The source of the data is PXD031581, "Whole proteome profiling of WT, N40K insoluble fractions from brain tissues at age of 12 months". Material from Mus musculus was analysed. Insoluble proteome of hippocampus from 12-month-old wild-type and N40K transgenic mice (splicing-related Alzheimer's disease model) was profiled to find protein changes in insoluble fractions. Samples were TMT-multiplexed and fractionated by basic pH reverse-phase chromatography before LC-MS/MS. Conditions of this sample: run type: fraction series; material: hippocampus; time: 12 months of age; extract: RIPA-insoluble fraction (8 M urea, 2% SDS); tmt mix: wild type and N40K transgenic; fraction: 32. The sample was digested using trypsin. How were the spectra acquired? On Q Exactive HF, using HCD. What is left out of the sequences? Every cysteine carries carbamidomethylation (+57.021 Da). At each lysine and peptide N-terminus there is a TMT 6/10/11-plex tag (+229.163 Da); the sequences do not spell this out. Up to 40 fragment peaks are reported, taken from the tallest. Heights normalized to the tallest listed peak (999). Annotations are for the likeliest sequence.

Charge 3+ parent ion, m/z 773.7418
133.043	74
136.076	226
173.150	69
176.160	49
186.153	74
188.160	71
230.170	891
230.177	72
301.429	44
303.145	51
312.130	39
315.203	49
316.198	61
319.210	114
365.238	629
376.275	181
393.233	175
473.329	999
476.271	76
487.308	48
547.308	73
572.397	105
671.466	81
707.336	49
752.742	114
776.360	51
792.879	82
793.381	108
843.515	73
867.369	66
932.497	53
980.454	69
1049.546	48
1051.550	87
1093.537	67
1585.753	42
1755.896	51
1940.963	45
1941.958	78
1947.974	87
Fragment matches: 376.275 [y1] | 473.329 [y2] | 572.397 [y3] | 671.466 [y4] | 843.515 [y6] | 393.233 [b1] | 476.271 [b2-CH4SO] | 547.308 [b3-CH4SO] | 707.336 [b4-CH4SO] | 867.369 [b5-CH4SO] | 980.454 [b6-CH4SO] | 1093.537 [b7-CH4SO] | 365.238 [a1] | 133.043 [imm(C(cam))] | 136.076 [imm(Y)] | 230.170 [intact tag]
ID: YM[Oxidation]ACCLLYRGDVVPK
Confidence: probable, 90%
Modifications: oxidation on M2
Elemental formula: C97[13C]8H169N23[15N]2O27S3
Error: +1.9 ppm
Matched intensity: 71%
Bond coverage: 6 of 14
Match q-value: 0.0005